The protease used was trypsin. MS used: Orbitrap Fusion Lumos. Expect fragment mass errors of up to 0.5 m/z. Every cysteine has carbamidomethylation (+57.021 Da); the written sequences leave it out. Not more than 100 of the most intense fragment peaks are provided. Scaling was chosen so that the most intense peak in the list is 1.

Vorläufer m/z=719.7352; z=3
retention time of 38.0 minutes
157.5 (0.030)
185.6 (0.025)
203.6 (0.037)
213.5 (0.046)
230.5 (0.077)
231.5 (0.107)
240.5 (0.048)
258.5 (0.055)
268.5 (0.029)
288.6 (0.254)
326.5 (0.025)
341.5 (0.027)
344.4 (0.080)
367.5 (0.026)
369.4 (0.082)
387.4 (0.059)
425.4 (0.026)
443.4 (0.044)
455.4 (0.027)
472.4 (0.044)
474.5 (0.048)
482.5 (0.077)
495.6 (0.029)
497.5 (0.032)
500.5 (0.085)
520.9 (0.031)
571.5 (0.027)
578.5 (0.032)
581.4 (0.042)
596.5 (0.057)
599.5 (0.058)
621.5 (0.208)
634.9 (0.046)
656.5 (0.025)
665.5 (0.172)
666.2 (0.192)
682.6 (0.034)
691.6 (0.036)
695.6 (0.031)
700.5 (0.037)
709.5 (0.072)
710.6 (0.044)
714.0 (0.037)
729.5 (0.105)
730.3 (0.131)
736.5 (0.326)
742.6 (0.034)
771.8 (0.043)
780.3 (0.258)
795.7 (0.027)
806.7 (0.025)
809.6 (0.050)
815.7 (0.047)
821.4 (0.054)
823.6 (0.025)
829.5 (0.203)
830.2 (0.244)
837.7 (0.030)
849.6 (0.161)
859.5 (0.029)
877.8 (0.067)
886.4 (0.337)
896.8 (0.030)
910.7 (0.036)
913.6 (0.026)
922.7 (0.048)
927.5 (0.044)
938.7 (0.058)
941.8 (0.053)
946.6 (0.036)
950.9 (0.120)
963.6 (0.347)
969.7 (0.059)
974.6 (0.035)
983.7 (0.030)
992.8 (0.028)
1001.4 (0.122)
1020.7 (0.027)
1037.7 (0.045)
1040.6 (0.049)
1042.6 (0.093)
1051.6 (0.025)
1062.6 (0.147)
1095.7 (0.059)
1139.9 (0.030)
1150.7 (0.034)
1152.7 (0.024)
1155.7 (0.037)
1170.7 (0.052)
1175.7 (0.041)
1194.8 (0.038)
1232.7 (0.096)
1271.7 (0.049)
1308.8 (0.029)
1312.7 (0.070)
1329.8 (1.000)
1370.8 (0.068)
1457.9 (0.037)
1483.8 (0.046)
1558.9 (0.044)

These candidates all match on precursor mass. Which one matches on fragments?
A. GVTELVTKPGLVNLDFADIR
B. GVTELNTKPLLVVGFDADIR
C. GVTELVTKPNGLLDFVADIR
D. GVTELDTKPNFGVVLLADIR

Option A, GVTELVTKPGLVNLDFADIR. The counts of b and y ions that match are 31 for A, 13 for B, 20 for C and 16 for D.

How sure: 99%
Fragment annotation:
- 288.6: y2
- 387.4: b4
- 474.5: y4
- 500.5: b5
- 581.4: b6-H2O
- 599.5: b6
- 621.5: y5
- 665.5: y12 2+
- 682.6: b7-H2O
- 700.5: b7
- 729.5: y13 2+
- 736.5: y6
- 780.3: y14 2+
- 829.5: y15 2+
- 849.6: y7
- 886.4: y16 2+
- 946.6: y8-NH3
- 950.9: y17 2+
- 963.6: y8
- 1001.4: y18 2+
- 1062.6: y9
- 1095.7: b11
- 1175.7: y10
- 1194.8: b12
- 1232.7: y11
- 1308.8: b13
- 1329.8: y12
- 1457.9: y13
- 1558.9: y14